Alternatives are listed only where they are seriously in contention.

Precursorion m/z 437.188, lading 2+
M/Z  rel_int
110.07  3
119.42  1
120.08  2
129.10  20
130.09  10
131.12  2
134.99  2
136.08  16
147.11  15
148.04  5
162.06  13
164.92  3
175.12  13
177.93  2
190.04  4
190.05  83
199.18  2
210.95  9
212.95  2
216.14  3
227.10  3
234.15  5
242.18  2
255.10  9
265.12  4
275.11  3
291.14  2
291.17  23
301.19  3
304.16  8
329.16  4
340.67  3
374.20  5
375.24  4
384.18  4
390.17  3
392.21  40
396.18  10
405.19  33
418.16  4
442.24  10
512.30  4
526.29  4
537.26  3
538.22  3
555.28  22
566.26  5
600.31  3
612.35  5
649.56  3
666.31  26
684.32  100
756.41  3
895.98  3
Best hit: [+42.0106]-M[+15.9949]EYTGSK (very high, 99%)
Formula: C36H56N8O15S
Matched intensity: 75%
Backbone bonds with an ion: 6 of 6
Species: Homo sapiens
Observed mass: 872.361 Da
Order not shown by the fragments: none
Peak annotations: 129.10 (y1-H2O); 130.09 (y1-NH3); 136.08 (immonium Y); 147.11 (y1); 162.06 (a1); 190.05 (b1); 216.14 (y2-H2O); 234.15 (y2); 255.10 (b2-CH4SO); 265.12 (internal YT); 291.17 (y3); 374.20 (y4-H2O); 392.21 (y4); 405.19 (parent-CH4SO^2); 418.16 (b3-CH4SO); 555.28 (y5); 666.31 (y6-H2O); 684.32 (y6)

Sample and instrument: Material from Homo sapiens was analysed. The sample was digested using trypsin. Fragmentation | HCD.